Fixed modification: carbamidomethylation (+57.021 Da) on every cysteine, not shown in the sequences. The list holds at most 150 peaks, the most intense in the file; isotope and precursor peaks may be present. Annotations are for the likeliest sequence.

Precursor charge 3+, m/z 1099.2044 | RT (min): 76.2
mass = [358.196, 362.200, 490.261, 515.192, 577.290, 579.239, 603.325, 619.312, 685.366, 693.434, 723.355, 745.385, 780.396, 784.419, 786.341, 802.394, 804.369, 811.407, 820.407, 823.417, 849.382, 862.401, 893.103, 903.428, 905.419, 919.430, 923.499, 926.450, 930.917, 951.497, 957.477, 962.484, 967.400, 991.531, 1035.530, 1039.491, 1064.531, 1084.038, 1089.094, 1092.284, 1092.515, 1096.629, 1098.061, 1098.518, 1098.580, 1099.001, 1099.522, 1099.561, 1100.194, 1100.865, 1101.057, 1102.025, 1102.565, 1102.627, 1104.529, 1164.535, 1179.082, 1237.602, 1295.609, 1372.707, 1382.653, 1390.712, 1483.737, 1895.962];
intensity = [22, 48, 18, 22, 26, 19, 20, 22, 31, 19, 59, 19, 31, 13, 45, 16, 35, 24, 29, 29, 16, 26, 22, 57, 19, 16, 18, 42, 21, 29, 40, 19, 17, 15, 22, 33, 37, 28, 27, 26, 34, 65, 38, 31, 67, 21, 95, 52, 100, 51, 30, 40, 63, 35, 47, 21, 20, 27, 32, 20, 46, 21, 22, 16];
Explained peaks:
903.428  b8
362.200  y3
1382.653  y12
786.341  b7-H2O
926.450  y16++
804.369  b7
823.417  y7
951.497  y8
1237.602  y22-H2O++
577.290  y5
490.261  y4
1895.962  b17-H2O
Potential peptides:
- QEQMSSIVSNLNLLEQVGEMNQVFSQSQK: 0.90
PTMs: none | Chemical formula: C138H227N39O50S2 | Calculated mass: 3294.5860 Da | Matched intensity: 20% | Bond coverage: 9 of 28 | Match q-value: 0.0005 | Residues whose order the peaks leave open: Q1-I7, S9-L13, L14-V17, G18-N21, V23-F24, S27-K29

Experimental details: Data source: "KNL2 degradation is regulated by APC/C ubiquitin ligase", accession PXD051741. The sample was sourced from Arabidopsis thaliana. Sample details: extract: IgG bead affinity purification, in-gel tryptic digest. Proteolytic enzyme: trypsin. Mass spectrometer used: maXis.